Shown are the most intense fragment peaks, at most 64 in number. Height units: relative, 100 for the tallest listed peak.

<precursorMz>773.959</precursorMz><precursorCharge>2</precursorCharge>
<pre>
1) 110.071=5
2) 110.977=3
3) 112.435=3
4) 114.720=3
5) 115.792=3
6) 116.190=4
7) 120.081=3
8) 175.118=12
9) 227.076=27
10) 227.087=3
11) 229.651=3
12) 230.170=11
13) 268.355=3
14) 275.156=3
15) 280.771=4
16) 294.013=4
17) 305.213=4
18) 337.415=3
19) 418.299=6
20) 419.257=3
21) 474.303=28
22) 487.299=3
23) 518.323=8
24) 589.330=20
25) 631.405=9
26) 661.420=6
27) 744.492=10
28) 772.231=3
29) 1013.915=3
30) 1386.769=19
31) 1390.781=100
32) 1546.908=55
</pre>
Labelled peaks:
- 175.118: y1
- 474.303: y4
- 589.330: y5
- 419.257: b1
- 518.323: b2
- 631.405: b3
- 744.492: b4
- 1546.908: precursor
- 305.213: intact tag
ID: [+304.2071]-NVLIVDDSIVR, near certain
Modified residues: a TMTpro tag on the N-terminus
Chemical formula: C62[13C]7H120N16[15N]2O21
Theoretical neutral mass: 1545.9051 Da
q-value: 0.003
Order not fixed by the main ion series: V5-D6, S8-V10

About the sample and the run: Digestion: trypsin. Note that the instrument was Orbitrap Exploris 480. Note that fragments of known charge are reported as if singly charged.